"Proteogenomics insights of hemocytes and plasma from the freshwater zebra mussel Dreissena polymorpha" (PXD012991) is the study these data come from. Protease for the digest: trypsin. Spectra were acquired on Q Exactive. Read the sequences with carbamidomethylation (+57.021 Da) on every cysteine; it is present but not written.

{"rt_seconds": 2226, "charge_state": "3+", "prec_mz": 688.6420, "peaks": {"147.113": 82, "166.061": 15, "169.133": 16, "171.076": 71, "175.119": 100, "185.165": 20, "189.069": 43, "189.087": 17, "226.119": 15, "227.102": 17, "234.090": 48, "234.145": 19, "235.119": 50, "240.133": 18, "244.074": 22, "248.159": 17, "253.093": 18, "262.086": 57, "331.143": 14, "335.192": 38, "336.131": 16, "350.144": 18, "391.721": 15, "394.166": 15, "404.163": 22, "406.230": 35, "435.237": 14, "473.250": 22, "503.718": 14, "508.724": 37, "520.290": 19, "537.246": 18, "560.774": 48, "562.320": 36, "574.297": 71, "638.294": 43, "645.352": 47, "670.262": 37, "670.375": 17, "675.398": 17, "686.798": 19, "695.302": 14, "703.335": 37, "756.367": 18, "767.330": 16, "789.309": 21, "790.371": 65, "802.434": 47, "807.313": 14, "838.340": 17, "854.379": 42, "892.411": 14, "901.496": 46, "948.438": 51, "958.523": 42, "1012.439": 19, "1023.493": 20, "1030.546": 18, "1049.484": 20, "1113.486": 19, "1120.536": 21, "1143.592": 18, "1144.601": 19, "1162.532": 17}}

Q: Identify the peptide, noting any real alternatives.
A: CTLNPHDLTGTSETQM[+15.9949]SR 99%

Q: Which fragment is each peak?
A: 175.119 y1 | 537.246 y4 | 638.294 y5 | 767.330 y6 | 1012.439 y9 | 1113.486 y10 | 262.086 b2 | 473.250 y4-CH4SO | 574.297 y5-CH4SO | 703.335 y6-CH4SO | 790.371 y7-CH4SO | 948.438 y9-CH4SO | 1049.484 y10-CH4SO | 244.074 b2-H2O | 234.090 a2 | 350.144 internal-PHD